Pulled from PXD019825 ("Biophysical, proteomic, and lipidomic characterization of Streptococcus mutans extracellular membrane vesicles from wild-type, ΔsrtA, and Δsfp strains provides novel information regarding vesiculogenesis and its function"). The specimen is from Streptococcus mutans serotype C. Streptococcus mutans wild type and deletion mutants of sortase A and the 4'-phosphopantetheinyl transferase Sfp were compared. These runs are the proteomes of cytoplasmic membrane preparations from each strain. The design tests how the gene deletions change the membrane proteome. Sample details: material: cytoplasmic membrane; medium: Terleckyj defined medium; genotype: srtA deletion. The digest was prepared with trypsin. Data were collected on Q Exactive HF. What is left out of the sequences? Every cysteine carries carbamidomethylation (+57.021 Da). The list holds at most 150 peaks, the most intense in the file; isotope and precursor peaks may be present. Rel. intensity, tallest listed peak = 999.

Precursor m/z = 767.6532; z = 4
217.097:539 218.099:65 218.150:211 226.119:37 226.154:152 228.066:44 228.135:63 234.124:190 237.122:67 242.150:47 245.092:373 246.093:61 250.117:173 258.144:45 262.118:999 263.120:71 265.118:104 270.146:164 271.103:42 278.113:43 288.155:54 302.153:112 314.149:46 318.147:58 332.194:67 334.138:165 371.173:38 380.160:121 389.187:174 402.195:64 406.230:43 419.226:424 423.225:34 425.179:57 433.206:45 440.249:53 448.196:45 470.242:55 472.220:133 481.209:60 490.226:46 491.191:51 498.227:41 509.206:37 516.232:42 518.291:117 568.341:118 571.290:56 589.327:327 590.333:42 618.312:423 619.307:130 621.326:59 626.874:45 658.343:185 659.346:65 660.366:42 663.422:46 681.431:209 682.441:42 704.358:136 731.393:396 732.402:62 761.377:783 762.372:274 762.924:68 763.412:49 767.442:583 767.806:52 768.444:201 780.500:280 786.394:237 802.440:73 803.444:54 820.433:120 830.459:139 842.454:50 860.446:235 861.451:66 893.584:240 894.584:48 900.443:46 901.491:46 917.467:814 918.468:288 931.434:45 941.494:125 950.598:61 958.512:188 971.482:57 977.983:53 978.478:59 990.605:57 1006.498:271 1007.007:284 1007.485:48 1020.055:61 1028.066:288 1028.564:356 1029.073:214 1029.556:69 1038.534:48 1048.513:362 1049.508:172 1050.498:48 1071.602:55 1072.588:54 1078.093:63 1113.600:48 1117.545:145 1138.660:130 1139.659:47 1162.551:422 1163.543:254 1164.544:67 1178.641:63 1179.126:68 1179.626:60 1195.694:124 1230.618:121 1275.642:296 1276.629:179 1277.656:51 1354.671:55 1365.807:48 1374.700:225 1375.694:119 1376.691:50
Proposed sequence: FNYTSVMAVPKVDKIVLNMGVGDAVSNAK
Assignment confidence: 0.99
Modified residues: none
Precursor mass error: -1.5 ppm
Intensity explained: 52%
Bond coverage: 17 of 28
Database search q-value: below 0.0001
Precursor neutral mass: 3066.584 Da
Order not fixed by the main ion series: F1-N2, T4-V6, M7-V9, P10-I15, A28-K29
Explained peaks: 218.150 = y2 | 226.154 = int. PK | 228.135 = int. LN | 234.124 = a2 | 237.122 = int. YT-CO | 245.092 = b2-NH3 | 246.093 = b2-NH3 isotope | 250.117 = int. NY-CO | 258.144 = int. AVS | 262.118 = b2 | 263.120 = b2 isotope | 265.118 = int. YT | 270.146 = int. TSV-H2O | 278.113 = int. NY | 288.155 = int. TSV | 302.153 = int. VMA | 318.147 = int. SVM | 332.194 = y3 | 389.187 = int. SVMA | 402.195 = y4-NH3 | 419.226 = y4 | 425.179 = b3 | 440.249 = int. PKVD | 509.206 = b4-NH3 | 518.291 = y5 | 568.341 = int. PKVDK | 589.327 = y6 | 590.333 = y6 isotope | 681.431 = int. PKVDKI | 704.358 = y7 | 761.377 = y8 | 860.446 = y9 | 861.451 = y9 isotope | 900.443 = y10-NH3 | 917.467 = y10 | 918.468 = y10 isotope | 1028.066 = y20 2+ | 1028.564 = y20 2+ isotope | 1029.073 = y20 2+ 2nd isotope | 1048.513 = y11 | 1049.508 = y11 isotope | 1162.551 = y12 | 1178.641 = y23 2+ | 1275.642 = y13 | 1374.700 = y14 | 1375.694 = y14 isotope | 1376.691 = y14 2nd isotope